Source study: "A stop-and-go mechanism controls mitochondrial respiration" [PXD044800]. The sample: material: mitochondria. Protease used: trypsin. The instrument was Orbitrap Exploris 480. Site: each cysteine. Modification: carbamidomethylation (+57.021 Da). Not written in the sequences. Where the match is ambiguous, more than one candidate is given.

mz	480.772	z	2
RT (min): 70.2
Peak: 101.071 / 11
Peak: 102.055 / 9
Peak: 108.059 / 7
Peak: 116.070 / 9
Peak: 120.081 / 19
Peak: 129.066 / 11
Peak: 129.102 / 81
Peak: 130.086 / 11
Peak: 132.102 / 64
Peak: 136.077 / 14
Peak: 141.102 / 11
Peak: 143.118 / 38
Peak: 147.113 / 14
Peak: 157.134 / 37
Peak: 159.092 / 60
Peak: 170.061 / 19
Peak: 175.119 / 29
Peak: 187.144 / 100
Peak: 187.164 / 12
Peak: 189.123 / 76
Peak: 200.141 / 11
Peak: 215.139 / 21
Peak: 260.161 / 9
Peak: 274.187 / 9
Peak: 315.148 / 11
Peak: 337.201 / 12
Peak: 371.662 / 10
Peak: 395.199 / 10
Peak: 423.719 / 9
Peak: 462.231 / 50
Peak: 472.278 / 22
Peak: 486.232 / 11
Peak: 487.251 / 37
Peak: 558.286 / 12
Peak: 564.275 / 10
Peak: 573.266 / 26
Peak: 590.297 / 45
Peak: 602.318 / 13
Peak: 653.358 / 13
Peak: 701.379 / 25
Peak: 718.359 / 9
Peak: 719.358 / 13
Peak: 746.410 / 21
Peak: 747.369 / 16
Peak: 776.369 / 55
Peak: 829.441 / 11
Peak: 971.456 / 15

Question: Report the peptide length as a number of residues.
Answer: Its length is 10 residues.

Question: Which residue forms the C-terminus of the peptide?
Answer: The residue is leucine or isoleucine (L/I).

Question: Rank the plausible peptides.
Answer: TLKSDGVAGL - 0.99

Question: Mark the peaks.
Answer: {"y1+": 132.102, "y2+": 189.123, "y3+": 260.161, "y8+": 746.410, "b2+": 215.139, "b6+": 602.318, "b7+": 701.379, "b9+": 829.441, "a2+": 187.144}

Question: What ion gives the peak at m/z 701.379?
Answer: The ion at m/z 701.379 is b7+, corresponding to the first 7 residues (TLKSDGV), charge 1+.